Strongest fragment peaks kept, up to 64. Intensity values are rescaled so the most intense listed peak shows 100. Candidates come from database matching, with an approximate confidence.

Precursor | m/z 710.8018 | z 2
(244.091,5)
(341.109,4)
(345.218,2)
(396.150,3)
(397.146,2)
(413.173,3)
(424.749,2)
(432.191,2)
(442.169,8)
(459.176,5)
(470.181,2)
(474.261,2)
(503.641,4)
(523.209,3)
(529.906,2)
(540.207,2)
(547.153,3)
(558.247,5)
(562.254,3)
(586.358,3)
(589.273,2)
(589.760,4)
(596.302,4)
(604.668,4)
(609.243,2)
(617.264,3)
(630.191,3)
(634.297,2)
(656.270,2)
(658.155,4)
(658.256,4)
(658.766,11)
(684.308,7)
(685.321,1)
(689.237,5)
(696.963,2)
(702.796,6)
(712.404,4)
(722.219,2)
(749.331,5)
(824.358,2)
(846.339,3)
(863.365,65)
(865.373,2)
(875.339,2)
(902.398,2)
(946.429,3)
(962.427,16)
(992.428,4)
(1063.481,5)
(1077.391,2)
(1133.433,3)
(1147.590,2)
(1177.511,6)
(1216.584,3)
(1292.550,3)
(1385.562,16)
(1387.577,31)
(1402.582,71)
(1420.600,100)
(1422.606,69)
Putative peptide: QDNTVNDC[Carbamidomethyl]EAVR [99%]
PTMs: carbamidomethylation on C8
Theoretical neutral mass: 1419.6049 Da
Bond coverage: 9 of 11
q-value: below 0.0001
Protein match: AB hydrolase-1 domain-containing protein (PDIGIT_LOCUS12465, A0A9W4UQU6)
Position in protein: 162-173
Ions assigned: 345.218 y3 +AVR | 474.261 y4 +E | 634.297 y5 +C[Carbamidomethyl] | 749.331 y6 +D | 863.365 y7 +N | 432.191 y7^2 | 962.427 y8 +V | 1063.481 y9 +T | 1177.511 y10 +N | 589.273 y10^2 | 1292.550 y11 +D | 244.091 b2 +QD | 459.176 b4 +NT | 558.247 b5 +V | 617.264 y5-NH3 | 846.339 y7-NH3 | 341.109 b3-NH3 | 1420.600 precursor

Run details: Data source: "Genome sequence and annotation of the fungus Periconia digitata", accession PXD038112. Organism(s): Periconia digitata. The digesting enzyme was trypsin. Run on timsTOF Pro.